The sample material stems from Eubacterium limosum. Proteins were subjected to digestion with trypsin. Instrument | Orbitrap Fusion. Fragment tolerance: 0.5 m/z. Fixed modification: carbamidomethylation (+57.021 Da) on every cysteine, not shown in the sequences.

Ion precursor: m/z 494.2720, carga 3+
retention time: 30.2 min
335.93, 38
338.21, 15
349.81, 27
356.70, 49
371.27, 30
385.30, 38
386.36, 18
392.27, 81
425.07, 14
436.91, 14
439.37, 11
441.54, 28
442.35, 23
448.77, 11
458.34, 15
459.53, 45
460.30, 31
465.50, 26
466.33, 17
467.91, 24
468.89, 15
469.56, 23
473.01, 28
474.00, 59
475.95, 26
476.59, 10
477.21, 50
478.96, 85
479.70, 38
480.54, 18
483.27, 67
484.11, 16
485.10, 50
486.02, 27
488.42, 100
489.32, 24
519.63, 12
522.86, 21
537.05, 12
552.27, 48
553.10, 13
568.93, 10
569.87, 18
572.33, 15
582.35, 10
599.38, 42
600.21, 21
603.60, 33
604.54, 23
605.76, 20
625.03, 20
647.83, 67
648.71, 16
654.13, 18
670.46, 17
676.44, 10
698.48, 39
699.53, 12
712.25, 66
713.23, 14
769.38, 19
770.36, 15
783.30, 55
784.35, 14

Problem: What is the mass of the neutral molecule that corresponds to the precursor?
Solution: Take the m/z, subtract 1.00728, multiply what remains by 3, and you get 1479.794 Da.

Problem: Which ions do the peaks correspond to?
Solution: y2 at 338.21, y4 at 552.27, y5 at 712.25, y6 at 783.30, y6(2+) at 392.27, y10(2+) at 603.60, b5 at 599.38, b6 at 698.48, b6(2+) at 349.81, b7 at 769.38, b7(2+) at 385.30, b8(2+) at 465.50, b9(2+) at 522.86, b10(2+) at 572.33, b5-NH3 at 582.35, precursor-H2O(3+) at 488.42, y4 iso1 at 553.10, b5 iso1 at 600.21, b6 iso1 at 699.53, y5 iso1 at 713.23, y6 iso1 at 784.35

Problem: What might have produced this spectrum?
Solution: FKPLLVACDVYR
Probability correct: 99%
Could also be: none

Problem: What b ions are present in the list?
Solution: b5, b6, b7, b8, b9 and b10.

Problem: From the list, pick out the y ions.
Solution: y2, y4, y5, y6 and y10.

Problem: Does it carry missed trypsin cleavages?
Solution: Missed sites: 0.

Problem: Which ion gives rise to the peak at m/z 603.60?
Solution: m/z: 603.60 | Ion: y10(2+) | Description: the last 10 residues (PLLVACDVYR), charge 2+